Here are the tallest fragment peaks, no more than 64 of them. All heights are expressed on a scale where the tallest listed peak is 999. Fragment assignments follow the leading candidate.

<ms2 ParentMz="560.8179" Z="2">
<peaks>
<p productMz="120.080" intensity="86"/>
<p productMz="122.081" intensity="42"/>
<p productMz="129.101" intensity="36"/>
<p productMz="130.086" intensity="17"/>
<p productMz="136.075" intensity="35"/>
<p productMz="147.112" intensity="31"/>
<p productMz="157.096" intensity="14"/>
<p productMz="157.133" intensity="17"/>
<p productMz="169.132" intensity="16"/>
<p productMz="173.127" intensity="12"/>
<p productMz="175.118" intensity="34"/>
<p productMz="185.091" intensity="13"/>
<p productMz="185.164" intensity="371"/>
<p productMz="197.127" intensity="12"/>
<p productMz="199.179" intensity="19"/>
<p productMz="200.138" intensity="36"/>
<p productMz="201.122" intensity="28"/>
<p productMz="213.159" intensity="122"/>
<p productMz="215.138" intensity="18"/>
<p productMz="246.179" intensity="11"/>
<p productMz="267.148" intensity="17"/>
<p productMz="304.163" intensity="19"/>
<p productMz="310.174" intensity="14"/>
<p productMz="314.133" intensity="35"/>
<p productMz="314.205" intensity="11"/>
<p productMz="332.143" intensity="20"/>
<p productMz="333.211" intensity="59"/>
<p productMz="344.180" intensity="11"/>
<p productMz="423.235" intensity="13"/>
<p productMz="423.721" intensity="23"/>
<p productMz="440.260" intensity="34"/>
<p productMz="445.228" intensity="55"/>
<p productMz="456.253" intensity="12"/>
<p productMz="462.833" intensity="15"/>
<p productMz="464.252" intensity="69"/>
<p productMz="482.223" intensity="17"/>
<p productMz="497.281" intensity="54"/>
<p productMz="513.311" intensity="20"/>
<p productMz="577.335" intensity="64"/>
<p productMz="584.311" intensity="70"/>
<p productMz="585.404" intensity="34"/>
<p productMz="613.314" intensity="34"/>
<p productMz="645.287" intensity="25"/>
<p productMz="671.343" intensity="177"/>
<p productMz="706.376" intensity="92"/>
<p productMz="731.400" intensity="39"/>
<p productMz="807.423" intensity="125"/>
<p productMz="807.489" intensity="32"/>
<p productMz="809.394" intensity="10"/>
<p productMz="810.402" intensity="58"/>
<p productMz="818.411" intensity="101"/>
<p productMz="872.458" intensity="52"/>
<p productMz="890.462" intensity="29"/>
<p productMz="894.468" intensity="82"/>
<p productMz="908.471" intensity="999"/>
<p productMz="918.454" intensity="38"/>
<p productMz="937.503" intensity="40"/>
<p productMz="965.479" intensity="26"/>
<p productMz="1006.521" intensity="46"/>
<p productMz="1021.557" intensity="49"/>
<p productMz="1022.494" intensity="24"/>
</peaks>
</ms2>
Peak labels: 129.101 is y1-18, 130.086 is y1-17, 147.112 is y1, 185.164 is a2, 197.127 is int. IT-18, 213.159 is b2, 215.138 is int. IT, 246.179 is y2, 314.133 is int. TTE-18, 314.205 is b3, 332.143 is int. TTE, 333.211 is y3, 344.180 is int. TEI, 445.228 is int. ITTE, 464.252 is y4, 577.335 is y5, 706.376 is y6, 807.423 is y7, 890.462 is y8-18, 908.471 is y8, 1021.557 is y9
Sequence: VITTEIMSVK
Match confidence: confident, 99%
Calculated monoisotopic mass: 1119.6209 Da; Share of listed intensity explained: 60%; Backbone bonds with an ion: 9 of 9

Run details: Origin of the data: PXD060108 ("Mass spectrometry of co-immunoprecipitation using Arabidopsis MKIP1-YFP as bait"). Species: Arabidopsis thaliana. Sample details: strain: Col-0; extract: anti-YFP co-immunoprecipitate. Enzymatic digestion was performed using trypsin. Spectrometer: Q Exactive. Charge deconvolution was applied to those fragments whose charge was readable.